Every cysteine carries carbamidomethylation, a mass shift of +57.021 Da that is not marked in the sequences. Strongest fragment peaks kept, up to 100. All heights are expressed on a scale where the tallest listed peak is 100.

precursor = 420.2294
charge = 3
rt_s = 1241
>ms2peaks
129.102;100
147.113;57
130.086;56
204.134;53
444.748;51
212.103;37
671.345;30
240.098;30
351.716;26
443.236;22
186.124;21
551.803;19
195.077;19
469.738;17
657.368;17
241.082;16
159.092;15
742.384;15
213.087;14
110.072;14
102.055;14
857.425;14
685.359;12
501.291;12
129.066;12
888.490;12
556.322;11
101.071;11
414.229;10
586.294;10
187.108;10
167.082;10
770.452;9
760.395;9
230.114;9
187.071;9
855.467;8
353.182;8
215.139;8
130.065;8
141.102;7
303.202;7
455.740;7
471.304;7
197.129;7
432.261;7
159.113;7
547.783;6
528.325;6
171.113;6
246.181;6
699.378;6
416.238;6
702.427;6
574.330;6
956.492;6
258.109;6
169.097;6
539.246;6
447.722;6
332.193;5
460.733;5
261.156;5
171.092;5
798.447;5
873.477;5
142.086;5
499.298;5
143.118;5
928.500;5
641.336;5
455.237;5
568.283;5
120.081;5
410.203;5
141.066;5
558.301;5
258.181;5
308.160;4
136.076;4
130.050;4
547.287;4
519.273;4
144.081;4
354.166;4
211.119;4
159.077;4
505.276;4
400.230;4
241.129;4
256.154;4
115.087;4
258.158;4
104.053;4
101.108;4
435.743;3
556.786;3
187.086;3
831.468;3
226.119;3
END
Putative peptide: QELGEARATVGK (near certain, 99%)
Modifications: none; Elemental formula: C52H91N17O19; Error: -1.1 ppm; Share of listed intensity explained: 51%; Cleavages seen: 7 of 11; Protein match: Prefoldin subunit 6 (Pfdn6, Q03958)
Interpreted peaks:
- 101.07: a1
- 101.11: imm. K
- 102.06: imm. E
- 129.10: y1-H2O
- 130.09: y1-NH3
- 147.11: y1
- 186.12: y2-H2O
- 187.11: y2-NH3
- 204.13: y2
- 230.11: a2
- 240.10: b2-H2O
- 241.08: b2-NH3
- 258.11: b2
- 303.20: y3
- 351.72: y7^2+
- 353.18: b3-H2O
- 354.17: b3-NH3
- 400.23: internal ARAT
- 410.20: b4-H2O
- 414.23: p-H2O^3+
- 416.24: y8^2+
- 435.74: y9-H2O^2+
- 444.75: y9^2+
- 469.74: b9-H2O^2+
- 501.29: y10^2+
- 519.27: b10-H2O^2+
- 539.25: b5-H2O
- 547.78: b11-H2O^2+
- 556.79: b11^2+
- 702.43: y7
- 831.47: y8
- 888.49: y9

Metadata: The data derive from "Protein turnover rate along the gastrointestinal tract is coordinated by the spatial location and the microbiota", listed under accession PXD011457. Species sampled: Mus musculus. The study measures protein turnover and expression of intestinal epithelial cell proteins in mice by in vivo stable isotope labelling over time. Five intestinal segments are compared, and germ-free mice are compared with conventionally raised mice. Experimental condition: fraction: SAX fraction pH 11. Proteolytic enzyme: trypsin. The fragmentation method was HCD.